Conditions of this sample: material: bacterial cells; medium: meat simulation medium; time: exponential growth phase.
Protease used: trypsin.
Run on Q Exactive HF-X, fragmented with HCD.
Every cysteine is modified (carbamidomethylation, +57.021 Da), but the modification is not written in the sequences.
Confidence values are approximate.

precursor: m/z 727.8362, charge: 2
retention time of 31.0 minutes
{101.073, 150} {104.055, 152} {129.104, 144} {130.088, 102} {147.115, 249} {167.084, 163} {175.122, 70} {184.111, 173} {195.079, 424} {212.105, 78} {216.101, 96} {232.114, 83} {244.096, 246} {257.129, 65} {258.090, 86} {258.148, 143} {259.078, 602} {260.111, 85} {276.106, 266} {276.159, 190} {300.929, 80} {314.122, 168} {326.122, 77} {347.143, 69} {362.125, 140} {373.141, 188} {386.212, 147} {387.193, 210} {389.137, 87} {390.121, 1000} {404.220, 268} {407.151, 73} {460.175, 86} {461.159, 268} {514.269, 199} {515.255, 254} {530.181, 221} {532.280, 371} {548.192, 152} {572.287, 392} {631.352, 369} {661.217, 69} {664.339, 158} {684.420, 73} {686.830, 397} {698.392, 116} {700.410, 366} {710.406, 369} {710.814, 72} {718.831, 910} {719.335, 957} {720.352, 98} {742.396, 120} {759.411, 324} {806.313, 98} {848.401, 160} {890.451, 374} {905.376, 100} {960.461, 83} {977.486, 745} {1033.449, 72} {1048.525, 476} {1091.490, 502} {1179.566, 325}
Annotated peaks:
m/z 147.115: y1 +K
m/z 276.159: y2 +E
m/z 404.220: y3 +Q
m/z 532.280: y4 +Q
m/z 631.352: y5 +V
m/z 759.411: y6 +Q
m/z 890.451: y7 +M
m/z 977.486: y8 +S
m/z 1048.525: y9 +A
m/z 1179.566: y10 +M
m/z 276.106: b2 +QM(ox)
m/z 407.151: b3 +M
m/z 129.104: y1-H2O
m/z 130.088: y1-NH3
m/z 258.148: y2-H2O
m/z 386.212: y3-H2O
m/z 387.193: y3-NH3
m/z 514.269: y4-H2O
m/z 515.255: y4-NH3
m/z 960.461: y8-NH3
m/z 212.105: b2-CH4SO
m/z 259.078: b2-NH3
m/z 389.137: b3-H2O
m/z 390.121: b3-NH3
m/z 460.175: b4-H2O
m/z 461.159: b4-NH3
m/z 548.192: b5-NH3
m/z 806.313: b7-H2O
m/z 905.376: b8-H2O
m/z 1033.449: b9-H2O
m/z 101.073: a1
m/z 718.831: prec-H2O^2
m/z 232.114: internal-MQ-CO
m/z 257.129: internal-QQ
m/z 260.111: internal-MQ
m/z 347.143: internal-SMQ
m/z 104.055: imm M
m/z 719.335: prec-H2O^2 M+1
Putative peptide: QM(ox)MASMQVQQEK, 99%
Molecular formula: C57H99N17O21S3
Precursor mass error: +14.8 ppm
Matched intensity: 67%
Precursor neutral mass: 1453.658 Da
Order not shown by the fragments: Q1-M2